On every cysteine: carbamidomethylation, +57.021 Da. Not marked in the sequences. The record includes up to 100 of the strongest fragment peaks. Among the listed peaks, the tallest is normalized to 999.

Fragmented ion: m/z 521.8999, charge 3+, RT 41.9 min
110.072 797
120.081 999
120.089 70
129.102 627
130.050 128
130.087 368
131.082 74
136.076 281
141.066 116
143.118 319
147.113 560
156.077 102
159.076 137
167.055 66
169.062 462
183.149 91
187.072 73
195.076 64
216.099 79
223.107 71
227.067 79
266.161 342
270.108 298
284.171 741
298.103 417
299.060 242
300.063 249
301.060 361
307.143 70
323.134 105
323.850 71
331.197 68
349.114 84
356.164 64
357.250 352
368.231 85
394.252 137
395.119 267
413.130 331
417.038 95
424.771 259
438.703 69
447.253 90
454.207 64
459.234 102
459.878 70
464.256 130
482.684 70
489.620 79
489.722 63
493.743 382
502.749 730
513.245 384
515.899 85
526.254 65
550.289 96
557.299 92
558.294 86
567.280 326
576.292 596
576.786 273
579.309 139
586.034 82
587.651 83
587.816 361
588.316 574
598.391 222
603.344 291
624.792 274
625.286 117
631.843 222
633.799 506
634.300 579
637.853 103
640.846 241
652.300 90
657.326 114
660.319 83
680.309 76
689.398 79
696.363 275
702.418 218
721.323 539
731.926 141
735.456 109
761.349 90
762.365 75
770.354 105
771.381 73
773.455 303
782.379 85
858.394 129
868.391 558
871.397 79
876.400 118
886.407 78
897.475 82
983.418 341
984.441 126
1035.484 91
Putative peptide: [Gln->pyro-Glu]-QGEDFSRTFNDHK
Confidence: secure
Formula: C67H94N20O24; Error: +1.8 ppm; Intensity explained: 49%; Source protein: Golgi integral membrane protein 4 (GOLIM4, O00461); Location: 142-154; Protein's organism: Homo sapiens; Observed mass: 1562.678 Da; Order not fixed by the main ion series: Q1-G2, N10-D11
Explained peaks: 147.11 y(1); 284.17 y(2); 513.25 y(4); 660.32 y(5); 761.35 y(6); 459.23 y(7)++; 502.75 y(8)++; 576.29 y(9)++; 633.80 y(10)++; 169.06 b(2); 298.10 b(3); 413.13 b(4); 129.10 y(1)-H2O; 130.09 y(1)-NH3; 266.16 y(2)-H2O; 493.74 y(8)-H2O++; 567.28 y(9)-H2O++; 624.79 y(10)-H2O++; 625.29 y(10)-NH3++; 395.12 b(4)-H2O; 141.07 a(2); 270.11 a(3); 515.90 parent-H2O+++; 159.08 GE-CO internal; 187.07 GE internal; 110.07 immonium H; 120.08 immonium F; 634.30 y(10)++ M+1

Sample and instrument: Material from Homo sapiens was analysed. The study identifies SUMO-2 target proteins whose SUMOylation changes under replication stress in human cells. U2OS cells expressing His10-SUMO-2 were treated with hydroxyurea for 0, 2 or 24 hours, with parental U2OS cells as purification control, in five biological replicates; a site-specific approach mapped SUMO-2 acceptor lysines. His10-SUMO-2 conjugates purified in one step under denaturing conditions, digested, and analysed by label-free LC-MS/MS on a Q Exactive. Sample conditions: strain: U2OS; treatment: hydroxyurea; time: 2 h; extract: His10-SUMO-2 conjugate purification (denaturing). The proteins had been digested by trypsin. Frag. method: HCD.